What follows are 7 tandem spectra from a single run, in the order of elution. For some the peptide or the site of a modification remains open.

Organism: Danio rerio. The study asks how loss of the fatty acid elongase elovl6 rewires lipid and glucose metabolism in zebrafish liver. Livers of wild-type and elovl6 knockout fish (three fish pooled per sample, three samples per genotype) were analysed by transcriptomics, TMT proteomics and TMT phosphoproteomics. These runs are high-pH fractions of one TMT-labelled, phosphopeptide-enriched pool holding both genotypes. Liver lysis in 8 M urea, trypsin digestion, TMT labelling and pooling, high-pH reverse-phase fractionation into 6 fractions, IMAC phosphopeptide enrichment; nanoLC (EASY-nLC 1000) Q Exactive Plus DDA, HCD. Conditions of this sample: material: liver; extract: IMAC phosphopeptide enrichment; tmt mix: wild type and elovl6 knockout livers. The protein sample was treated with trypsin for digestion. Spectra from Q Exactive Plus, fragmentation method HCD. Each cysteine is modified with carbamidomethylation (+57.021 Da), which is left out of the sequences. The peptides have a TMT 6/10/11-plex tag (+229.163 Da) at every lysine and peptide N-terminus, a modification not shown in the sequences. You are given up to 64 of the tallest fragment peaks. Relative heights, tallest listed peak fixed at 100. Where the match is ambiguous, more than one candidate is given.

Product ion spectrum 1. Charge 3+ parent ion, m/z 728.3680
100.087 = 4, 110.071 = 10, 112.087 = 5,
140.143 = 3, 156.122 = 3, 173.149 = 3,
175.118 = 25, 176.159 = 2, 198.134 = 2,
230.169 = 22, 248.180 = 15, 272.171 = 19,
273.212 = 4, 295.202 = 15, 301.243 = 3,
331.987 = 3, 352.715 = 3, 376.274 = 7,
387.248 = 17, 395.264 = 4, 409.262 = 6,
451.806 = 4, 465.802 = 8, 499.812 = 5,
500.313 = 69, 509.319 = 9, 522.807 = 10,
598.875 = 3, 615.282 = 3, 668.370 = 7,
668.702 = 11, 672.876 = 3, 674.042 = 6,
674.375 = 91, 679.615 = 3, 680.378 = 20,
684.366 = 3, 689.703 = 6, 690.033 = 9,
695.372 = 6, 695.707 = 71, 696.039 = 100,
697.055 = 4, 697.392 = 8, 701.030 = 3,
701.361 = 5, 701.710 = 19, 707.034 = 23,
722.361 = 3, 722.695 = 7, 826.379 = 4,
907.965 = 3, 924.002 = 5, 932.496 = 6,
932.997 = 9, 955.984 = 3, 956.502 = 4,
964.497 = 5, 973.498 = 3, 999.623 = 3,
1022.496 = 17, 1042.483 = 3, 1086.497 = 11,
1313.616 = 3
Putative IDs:
1) TEKLS[Phospho]PVQM[Oxidation]HTSDR, 90%
Error: -1.7 ppm
Bonds covered: 5 of 13
Stretches of unproven order: T1-K3, P6-M9, H10-D13
Interpreted peaks:
100.087 = 4 ?, 110.071 = 10 imm. H, 112.087 = 5 imm. R-NH3,
140.143 = 3 ?, 156.122 = 3 ?, 173.149 = 3 ?,
175.118 = 25 y1+, 176.159 = 2 ?, 198.134 = 2 ?,
230.169 = 22 tag ion, 248.180 = 15 ?, 272.171 = 19 ?,
273.212 = 4 ?, 295.202 = 15 ?, 301.243 = 3 ?,
331.987 = 3 ?, 352.715 = 3 ?, 376.274 = 7 ?,
387.248 = 17 ?, 395.264 = 4 ?, 409.262 = 6 b3++,
451.806 = 4 ?, 465.802 = 8 b4++, 499.812 = 5 ?,
500.313 = 69 b5-H3PO4++, 509.319 = 9 ?, 522.807 = 10 ?,
598.875 = 3 ?, 615.282 = 3 y5+, 668.370 = 7 ?,
668.702 = 11 ?, 672.876 = 3 ?, 674.042 = 6 ?,
674.375 = 91 ?, 679.615 = 3 ?, 680.378 = 20 ?,
684.366 = 3 ?, 689.703 = 6 ?, 690.033 = 9 ?,
695.372 = 6 ?, 695.707 = 71 p-H3PO4+++, 696.039 = 100 p-H3PO4+++ 13C,
697.055 = 4 ?, 697.392 = 8 ?, 701.030 = 3 ?,
701.361 = 5 ?, 701.710 = 19 ?, 707.034 = 23 p-CH4SO+++,
722.361 = 3 p-H2O+++, 722.695 = 7 p-NH3+++, 826.379 = 4 y7-CH4SO+,
907.965 = 3 ?, 924.002 = 5 ?, 932.496 = 6 ?,
932.997 = 9 ?, 955.984 = 3 ?, 956.502 = 4 ?,
964.497 = 5 ?, 973.498 = 3 ?, 999.623 = 3 b5-H3PO4+,
1022.496 = 17 y9-CH4SO+, 1042.483 = 3 ?, 1086.497 = 11 y9+,
1313.616 = 3 ?

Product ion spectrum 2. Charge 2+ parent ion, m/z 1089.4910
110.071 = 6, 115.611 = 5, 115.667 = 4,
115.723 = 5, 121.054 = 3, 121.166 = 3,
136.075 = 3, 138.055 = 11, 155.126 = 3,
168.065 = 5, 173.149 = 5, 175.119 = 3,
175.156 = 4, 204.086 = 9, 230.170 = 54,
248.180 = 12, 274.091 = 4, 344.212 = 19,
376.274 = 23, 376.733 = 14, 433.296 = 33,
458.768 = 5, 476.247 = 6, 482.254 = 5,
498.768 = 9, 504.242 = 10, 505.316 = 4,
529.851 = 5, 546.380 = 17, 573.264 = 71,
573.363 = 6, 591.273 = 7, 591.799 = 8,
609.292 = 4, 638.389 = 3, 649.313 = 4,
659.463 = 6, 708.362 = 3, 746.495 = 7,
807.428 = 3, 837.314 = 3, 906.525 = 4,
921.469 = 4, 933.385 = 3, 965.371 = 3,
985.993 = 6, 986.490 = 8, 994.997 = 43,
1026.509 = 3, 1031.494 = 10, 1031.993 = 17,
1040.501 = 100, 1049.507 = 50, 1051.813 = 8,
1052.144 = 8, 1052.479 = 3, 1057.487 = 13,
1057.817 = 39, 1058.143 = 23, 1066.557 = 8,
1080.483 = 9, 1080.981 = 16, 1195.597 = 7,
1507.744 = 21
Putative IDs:
1) NCS[Phospho]PSQECCSLLGK, 99%
Error: -2.2 ppm
Bonds covered: 11 of 13
Stretches of unproven order: P4-Q6
Interpreted peaks:
110.071 = 6 ?, 115.611 = 5 ?, 115.667 = 4 ?,
115.723 = 5 ?, 121.054 = 3 ?, 121.166 = 3 ?,
136.075 = 3 ?, 138.055 = 11 ?, 155.126 = 3 ?,
168.065 = 5 ?, 173.149 = 5 ?, 175.119 = 3 ?,
175.156 = 4 ?, 204.086 = 9 ?, 230.170 = 54 tag ion,
248.180 = 12 ?, 274.091 = 4 ?, 344.212 = 19 b1+,
376.274 = 23 y1+, 376.733 = 14 ?, 433.296 = 33 y2+,
458.768 = 5 ?, 476.247 = 6 a2+, 482.254 = 5 ?,
498.768 = 9 ?, 504.242 = 10 b2+, 505.316 = 4 ?,
529.851 = 5 ?, 546.380 = 17 y3+, 573.264 = 71 b3-H3PO4+,
573.363 = 6 ?, 591.273 = 7 ?, 591.799 = 8 ?,
609.292 = 4 ?, 638.389 = 3 ?, 649.313 = 4 ?,
659.463 = 6 y4+, 708.362 = 3 ?, 746.495 = 7 y5+,
807.428 = 3 ?, 837.314 = 3 b5-H2O+, 906.525 = 4 y6+,
921.469 = 4 ?, 933.385 = 3 ?, 965.371 = 3 b6-H2O+,
985.993 = 6 ?, 986.490 = 8 ?, 994.997 = 43 ?,
1026.509 = 3 ?, 1031.494 = 10 ?, 1031.993 = 17 ?,
1040.501 = 100 p-H3PO4++, 1049.507 = 50 ?, 1051.813 = 8 ?,
1052.144 = 8 ?, 1052.479 = 3 ?, 1057.487 = 13 ?,
1057.817 = 39 ?, 1058.143 = 23 ?, 1066.557 = 8 y7+,
1080.483 = 9 p-H2O++, 1080.981 = 16 p-NH3++, 1195.597 = 7 y8+,
1507.744 = 21 y11+

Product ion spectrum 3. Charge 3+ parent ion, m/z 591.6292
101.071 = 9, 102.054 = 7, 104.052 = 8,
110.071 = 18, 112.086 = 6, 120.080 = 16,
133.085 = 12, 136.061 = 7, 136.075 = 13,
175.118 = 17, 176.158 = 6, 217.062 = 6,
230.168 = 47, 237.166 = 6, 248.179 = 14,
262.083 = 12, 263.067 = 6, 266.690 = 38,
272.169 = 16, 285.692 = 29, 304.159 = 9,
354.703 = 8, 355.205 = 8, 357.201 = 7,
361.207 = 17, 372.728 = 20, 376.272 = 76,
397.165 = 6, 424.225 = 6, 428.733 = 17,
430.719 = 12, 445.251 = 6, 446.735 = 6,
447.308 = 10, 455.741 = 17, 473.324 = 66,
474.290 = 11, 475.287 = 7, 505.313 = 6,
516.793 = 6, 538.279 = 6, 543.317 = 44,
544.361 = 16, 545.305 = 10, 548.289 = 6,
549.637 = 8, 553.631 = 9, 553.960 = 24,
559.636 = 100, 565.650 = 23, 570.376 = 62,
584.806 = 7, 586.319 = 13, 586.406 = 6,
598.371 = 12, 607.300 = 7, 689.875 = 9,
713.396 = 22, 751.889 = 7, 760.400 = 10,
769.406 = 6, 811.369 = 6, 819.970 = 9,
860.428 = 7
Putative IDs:
1) S[Phospho]VSLDM[Oxidation]NMPPK, 55%
2) SVS[Phospho]LDM[Oxidation]NMPPK, 40%
Positional isomers that this scan does not fully resolve.
Interpreted peaks (top candidate):
101.071 = 9 ?, 102.054 = 7 ?, 104.052 = 8 imm. M,
110.071 = 18 ?, 112.086 = 6 ?, 120.080 = 16 ?,
133.085 = 12 ?, 136.061 = 7 ?, 136.075 = 13 ?,
175.118 = 17 ?, 176.158 = 6 ?, 217.062 = 6 ?,
230.168 = 47 tag ion, 237.166 = 6 y2++, 248.179 = 14 ?,
262.083 = 12 ?, 263.067 = 6 ?, 266.690 = 38 ?,
272.169 = 16 ?, 285.692 = 29 y3++, 304.159 = 9 ?,
354.703 = 8 ?, 355.205 = 8 ?, 357.201 = 7 ?,
361.207 = 17 ?, 372.728 = 20 ?, 376.272 = 76 y1+,
397.165 = 6 b1+, 424.225 = 6 ?, 428.733 = 17 ?,
430.719 = 12 ?, 445.251 = 6 ?, 446.735 = 6 ?,
447.308 = 10 ?, 455.741 = 17 ?, 473.324 = 66 y2+,
474.290 = 11 ?, 475.287 = 7 ?, 505.313 = 6 ?,
516.793 = 6 ?, 538.279 = 6 ?, 543.317 = 44 ?,
544.361 = 16 ?, 545.305 = 10 ?, 548.289 = 6 ?,
549.637 = 8 ?, 553.631 = 9 ?, 553.960 = 24 ?,
559.636 = 100 ?, 565.650 = 23 ?, 570.376 = 62 y3+,
584.806 = 7 ?, 586.319 = 13 ?, 586.406 = 6 ?,
598.371 = 12 b4-H3PO4+, 607.300 = 7 ?, 689.875 = 9 ?,
713.396 = 22 b5-H3PO4+, 751.889 = 7 ?, 760.400 = 10 ?,
769.406 = 6 ?, 811.369 = 6 b5+, 819.970 = 9 ?,
860.428 = 7 b6-H3PO4+

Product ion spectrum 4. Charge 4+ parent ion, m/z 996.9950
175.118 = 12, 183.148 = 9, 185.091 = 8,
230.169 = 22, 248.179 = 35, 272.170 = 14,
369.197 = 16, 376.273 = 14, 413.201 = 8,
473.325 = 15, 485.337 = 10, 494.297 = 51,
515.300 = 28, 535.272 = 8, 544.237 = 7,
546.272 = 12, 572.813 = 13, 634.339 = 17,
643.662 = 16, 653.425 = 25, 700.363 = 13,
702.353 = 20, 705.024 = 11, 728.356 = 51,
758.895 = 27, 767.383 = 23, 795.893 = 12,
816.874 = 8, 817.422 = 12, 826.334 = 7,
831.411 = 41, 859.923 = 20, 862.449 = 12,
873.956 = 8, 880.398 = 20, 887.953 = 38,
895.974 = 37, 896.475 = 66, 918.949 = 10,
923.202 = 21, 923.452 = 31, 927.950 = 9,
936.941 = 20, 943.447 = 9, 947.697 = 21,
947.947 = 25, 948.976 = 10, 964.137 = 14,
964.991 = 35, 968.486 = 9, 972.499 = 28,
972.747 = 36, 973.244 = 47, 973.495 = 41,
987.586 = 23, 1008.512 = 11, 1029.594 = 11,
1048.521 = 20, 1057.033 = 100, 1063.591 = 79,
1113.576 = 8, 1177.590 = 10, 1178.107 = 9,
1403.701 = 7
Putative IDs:
1) VRPAPPAS[Phospho]PCSSDGALPSPLSDLGSDDSGGAQRPK, 98%
Error: +1.4 ppm
Bonds covered: 13 of 34
Stretches of unproven order: V1-R2, P3-A4, P5-A15, P19-L20, S21-D22, G24-D26, S28-R33
Interpreted peaks:
175.118 = 12 ?, 183.148 = 9 ?, 185.091 = 8 internal-PS,
230.169 = 22 tag ion, 248.179 = 35 ?, 272.170 = 14 ?,
369.197 = 16 ?, 376.273 = 14 y1+, 413.201 = 8 internal-PLSD,
473.325 = 15 y2+, 485.337 = 10 b2+, 494.297 = 51 b8-H3PO4++,
515.300 = 28 y8++, 535.272 = 8 ?, 544.237 = 7 ?,
546.272 = 12 ?, 572.813 = 13 y9++, 634.339 = 17 ?,
643.662 = 16 y17+++, 653.425 = 25 b4+, 700.363 = 13 ?,
702.353 = 20 y12++, 705.024 = 11 y19+++, 728.356 = 51 ?,
758.895 = 27 y13++, 767.383 = 23 b13-H3PO4++, 795.893 = 12 b14-H3PO4++,
816.874 = 8 ?, 817.422 = 12 ?, 826.334 = 7 ?,
831.411 = 41 b15-H3PO4++, 859.923 = 20 y15++, 862.449 = 12 ?,
873.956 = 8 ?, 880.398 = 20 b15++, 887.953 = 38 b16-H3PO4++,
895.974 = 37 ?, 896.475 = 66 ?, 918.949 = 10 ?,
923.202 = 21 ?, 923.452 = 31 ?, 927.950 = 9 ?,
936.941 = 20 b16++, 943.447 = 9 ?, 947.697 = 21 ?,
947.947 = 25 ?, 948.976 = 10 ?, 964.137 = 14 ?,
964.991 = 35 y17++, 968.486 = 9 ?, 972.499 = 28 p-H3PO4++++,
972.747 = 36 p-H3PO4++++ 13C, 973.244 = 47 ?, 973.495 = 41 ?,
987.586 = 23 b8-H3PO4+, 1008.512 = 11 y18++, 1029.594 = 11 y8+,
1048.521 = 20 y19-NH3++, 1057.033 = 100 y19++, 1063.591 = 79 ?,
1113.576 = 8 y20++, 1177.590 = 10 ?, 1178.107 = 9 ?,
1403.701 = 7 y12+

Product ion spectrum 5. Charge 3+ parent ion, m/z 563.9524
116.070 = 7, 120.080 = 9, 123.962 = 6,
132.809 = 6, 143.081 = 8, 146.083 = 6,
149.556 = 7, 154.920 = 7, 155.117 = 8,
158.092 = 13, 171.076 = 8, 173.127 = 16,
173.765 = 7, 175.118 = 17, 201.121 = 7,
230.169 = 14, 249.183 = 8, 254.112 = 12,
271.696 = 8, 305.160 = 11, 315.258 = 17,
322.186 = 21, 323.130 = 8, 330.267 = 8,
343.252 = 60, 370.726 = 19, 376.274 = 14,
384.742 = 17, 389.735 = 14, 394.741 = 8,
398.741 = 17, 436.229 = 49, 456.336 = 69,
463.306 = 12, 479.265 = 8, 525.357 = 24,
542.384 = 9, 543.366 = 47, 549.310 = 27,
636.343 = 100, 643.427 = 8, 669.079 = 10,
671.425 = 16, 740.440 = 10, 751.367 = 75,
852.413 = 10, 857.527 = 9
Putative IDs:
1) ILSQS[Phospho]TDSLNFR, 98%
Error: +1.0 ppm
Bonds covered: 11 of 11
Stretches of unproven order: none
Interpreted peaks:
116.070 = 7 ?, 120.080 = 9 imm. F, 123.962 = 6 ?,
132.809 = 6 ?, 143.081 = 8 ?, 146.083 = 6 ?,
149.556 = 7 ?, 154.920 = 7 ?, 155.117 = 8 ?,
158.092 = 13 y1-NH3+, 171.076 = 8 ?, 173.127 = 16 internal-LS-CO,
173.765 = 7 ?, 175.118 = 17 y1+, 201.121 = 7 internal-LS,
230.169 = 14 tag ion, 249.183 = 8 ?, 254.112 = 12 ?,
271.696 = 8 ?, 305.160 = 11 y2-NH3+, 315.258 = 17 a1+,
322.186 = 21 y2+, 323.130 = 8 ?, 330.267 = 8 ?,
343.252 = 60 b1+, 370.726 = 19 ?, 376.274 = 14 ?,
384.742 = 17 ?, 389.735 = 14 ?, 394.741 = 8 ?,
398.741 = 17 ?, 436.229 = 49 y3+, 456.336 = 69 b2+,
463.306 = 12 ?, 479.265 = 8 ?, 525.357 = 24 b3-H2O+,
542.384 = 9 ?, 543.366 = 47 b3+, 549.310 = 27 y4+,
636.343 = 100 y5+, 643.427 = 8 a4+, 669.079 = 10 ?,
671.425 = 16 b4+, 740.440 = 10 b5-H3PO4+, 751.367 = 75 y6+,
852.413 = 10 y7+, 857.527 = 9 ?

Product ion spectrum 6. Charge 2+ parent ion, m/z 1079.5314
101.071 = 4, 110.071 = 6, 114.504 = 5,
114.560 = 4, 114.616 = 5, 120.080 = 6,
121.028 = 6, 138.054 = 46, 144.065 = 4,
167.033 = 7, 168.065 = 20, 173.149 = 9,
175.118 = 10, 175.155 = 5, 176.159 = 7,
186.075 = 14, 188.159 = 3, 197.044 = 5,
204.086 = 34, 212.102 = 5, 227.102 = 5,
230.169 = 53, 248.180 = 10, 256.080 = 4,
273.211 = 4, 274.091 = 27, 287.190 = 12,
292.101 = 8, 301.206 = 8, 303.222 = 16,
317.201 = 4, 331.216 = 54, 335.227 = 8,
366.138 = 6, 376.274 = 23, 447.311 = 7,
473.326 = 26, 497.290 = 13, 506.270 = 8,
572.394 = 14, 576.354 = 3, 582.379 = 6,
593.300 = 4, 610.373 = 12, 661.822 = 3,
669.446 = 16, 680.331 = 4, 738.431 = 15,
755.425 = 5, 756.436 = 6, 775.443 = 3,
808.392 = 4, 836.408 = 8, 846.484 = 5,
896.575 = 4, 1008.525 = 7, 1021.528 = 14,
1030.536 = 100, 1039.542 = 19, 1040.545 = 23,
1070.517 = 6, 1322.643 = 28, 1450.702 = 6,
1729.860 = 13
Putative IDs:
1) TPS[Phospho]IQPGFNVQSSPFSR, 99%
Error: +1.1 ppm
Bonds covered: 8 of 16
Stretches of unproven order: P2-I4, P6-V10, P14-S16
Interpreted peaks:
101.071 = 4 imm. Q, 110.071 = 6 ?, 114.504 = 5 ?,
114.560 = 4 ?, 114.616 = 5 ?, 120.080 = 6 imm. F,
121.028 = 6 ?, 138.054 = 46 ?, 144.065 = 4 ?,
167.033 = 7 ?, 168.065 = 20 ?, 173.149 = 9 ?,
175.118 = 10 y1+, 175.155 = 5 ?, 176.159 = 7 ?,
186.075 = 14 ?, 188.159 = 3 ?, 197.044 = 5 ?,
204.086 = 34 ?, 212.102 = 5 ?, 227.102 = 5 ?,
230.169 = 53 tag ion, 248.180 = 10 ?, 256.080 = 4 ?,
273.211 = 4 ?, 274.091 = 27 ?, 287.190 = 12 ?,
292.101 = 8 ?, 301.206 = 8 ?, 303.222 = 16 a1+,
317.201 = 4 ?, 331.216 = 54 b1+, 335.227 = 8 ?,
366.138 = 6 ?, 376.274 = 23 ?, 447.311 = 7 ?,
473.326 = 26 ?, 497.290 = 13 b3-H3PO4+, 506.270 = 8 y4+,
572.394 = 14 ?, 576.354 = 3 ?, 582.379 = 6 ?,
593.300 = 4 y5+, 610.373 = 12 b4-H3PO4+, 661.822 = 3 y12++,
669.446 = 16 ?, 680.331 = 4 y6+, 738.431 = 15 b5-H3PO4+,
755.425 = 5 ?, 756.436 = 6 ?, 775.443 = 3 ?,
808.392 = 4 y7+, 836.408 = 8 b5+, 846.484 = 5 ?,
896.575 = 4 ?, 1008.525 = 7 ?, 1021.528 = 14 ?,
1030.536 = 100 p-H3PO4++, 1039.542 = 19 ?, 1040.545 = 23 ?,
1070.517 = 6 p-H2O++, 1322.643 = 28 y12+, 1450.702 = 6 y13+,
1729.860 = 13 y16-H3PO4+

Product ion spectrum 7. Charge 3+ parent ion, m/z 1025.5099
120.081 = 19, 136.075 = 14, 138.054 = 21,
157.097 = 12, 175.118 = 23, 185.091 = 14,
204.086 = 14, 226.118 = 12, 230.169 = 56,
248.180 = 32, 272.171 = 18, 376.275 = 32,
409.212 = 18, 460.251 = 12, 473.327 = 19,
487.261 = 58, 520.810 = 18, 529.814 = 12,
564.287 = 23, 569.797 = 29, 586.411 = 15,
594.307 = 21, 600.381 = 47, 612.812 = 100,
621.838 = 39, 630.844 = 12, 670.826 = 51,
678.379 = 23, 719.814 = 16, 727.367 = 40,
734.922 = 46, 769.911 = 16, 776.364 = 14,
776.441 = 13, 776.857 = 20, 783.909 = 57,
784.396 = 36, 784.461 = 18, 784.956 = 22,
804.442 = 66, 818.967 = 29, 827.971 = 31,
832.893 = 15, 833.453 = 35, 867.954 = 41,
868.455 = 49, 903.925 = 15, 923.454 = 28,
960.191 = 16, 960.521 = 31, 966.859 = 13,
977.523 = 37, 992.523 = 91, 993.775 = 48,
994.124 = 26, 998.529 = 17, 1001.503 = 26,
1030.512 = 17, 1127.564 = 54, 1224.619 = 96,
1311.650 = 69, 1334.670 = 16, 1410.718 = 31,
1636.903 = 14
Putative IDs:
1) S[Phospho]LSKSDS[Phospho]DLLVSPPGEEDVGLVGR, 25%
2) S[Phospho]LSKS[Phospho]DSDLLVSPPGEEDVGLVGR, 20%
3) S[Phospho]LS[Phospho]KSDSDLLVSPPGEEDVGLVGR, 15%
4) SLSKS[Phospho]DS[Phospho]DLLVSPPGEEDVGLVGR, 10%
Positional isomers that this scan does not fully resolve.
Interpreted peaks (top candidate):
120.081 = 19 ?, 136.075 = 14 ?, 138.054 = 21 ?,
157.097 = 12 internal-VG, 175.118 = 23 y1+, 185.091 = 14 internal-SP,
204.086 = 14 ?, 226.118 = 12 ?, 230.169 = 56 tag ion,
248.180 = 32 ?, 272.171 = 18 ?, 376.275 = 32 ?,
409.212 = 18 ?, 460.251 = 12 ?, 473.327 = 19 ?,
487.261 = 58 ?, 520.810 = 18 ?, 529.814 = 12 b6-H3PO4++,
564.287 = 23 y11++, 569.797 = 29 b6-H2O++, 586.411 = 15 ?,
594.307 = 21 ?, 600.381 = 47 y6+, 612.812 = 100 y12++,
621.838 = 39 ?, 630.844 = 12 ?, 670.826 = 51 b8-H3PO4++,
678.379 = 23 ?, 719.814 = 16 b8++, 727.367 = 40 b9-H3PO4++,
734.922 = 46 ?, 769.911 = 16 ?, 776.364 = 14 b9++,
776.441 = 13 ?, 776.857 = 20 ?, 783.909 = 57 b10-H3PO4++,
784.396 = 36 ?, 784.461 = 18 ?, 784.956 = 22 ?,
804.442 = 66 ?, 818.967 = 29 ?, 827.971 = 31 ?,
832.893 = 15 b10++, 833.453 = 35 ?, 867.954 = 41 y17-NH3++,
868.455 = 49 y17-NH3++ 13C, 903.925 = 15 ?, 923.454 = 28 ?,
960.191 = 16 ?, 960.521 = 31 ?, 966.859 = 13 ?,
977.523 = 37 ?, 992.523 = 91 ?, 993.775 = 48 ?,
994.124 = 26 ?, 998.529 = 17 ?, 1001.503 = 26 ?,
1030.512 = 17 y10+, 1127.564 = 54 y11+, 1224.619 = 96 y12+,
1311.650 = 69 y13+, 1334.670 = 16 ?, 1410.718 = 31 y14+,
1636.903 = 14 ?